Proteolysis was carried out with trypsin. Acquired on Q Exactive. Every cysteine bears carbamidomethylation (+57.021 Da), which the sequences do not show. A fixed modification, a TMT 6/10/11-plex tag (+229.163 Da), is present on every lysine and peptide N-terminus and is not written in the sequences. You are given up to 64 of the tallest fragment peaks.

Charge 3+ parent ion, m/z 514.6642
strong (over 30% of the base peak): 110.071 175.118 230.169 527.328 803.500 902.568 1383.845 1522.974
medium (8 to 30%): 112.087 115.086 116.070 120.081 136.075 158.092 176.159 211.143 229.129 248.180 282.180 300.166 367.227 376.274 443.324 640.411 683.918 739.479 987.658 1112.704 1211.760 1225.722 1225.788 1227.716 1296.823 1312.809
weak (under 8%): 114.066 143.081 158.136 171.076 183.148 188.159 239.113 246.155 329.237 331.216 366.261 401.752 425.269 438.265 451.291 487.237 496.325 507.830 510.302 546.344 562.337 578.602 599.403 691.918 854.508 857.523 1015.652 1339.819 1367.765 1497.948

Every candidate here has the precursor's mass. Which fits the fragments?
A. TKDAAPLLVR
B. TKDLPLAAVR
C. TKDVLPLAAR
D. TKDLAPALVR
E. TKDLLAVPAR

Which one? C, TKDVLPLAAR. How many b and y ions does each candidate match? 6 for A, 6 for B, 14 for C, 6 for D and 8 for E.

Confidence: almost certain, 99%
Assignments: {"immonium R-NH3": 112.087, "int AA-CO": 115.086, "int AA": 143.081, "y1-NH3": 158.092, "y1": 175.118, "int LP-CO": 183.148, "int LP": 211.143, "y2-NH3": 229.129, "whole tag": 230.169, "y2": 246.155, "int PLA": 282.180, "y3-NH3": 300.166, "b1": 331.216, "y5-NH3": 510.302, "y5": 527.328, "y6": 640.411, "y7": 739.479, "b3": 803.500, "y8": 854.508, "b4": 902.568, "a5": 987.658, "b5": 1015.652, "b6": 1112.704, "y9": 1211.760, "b7": 1225.788, "b8": 1296.823}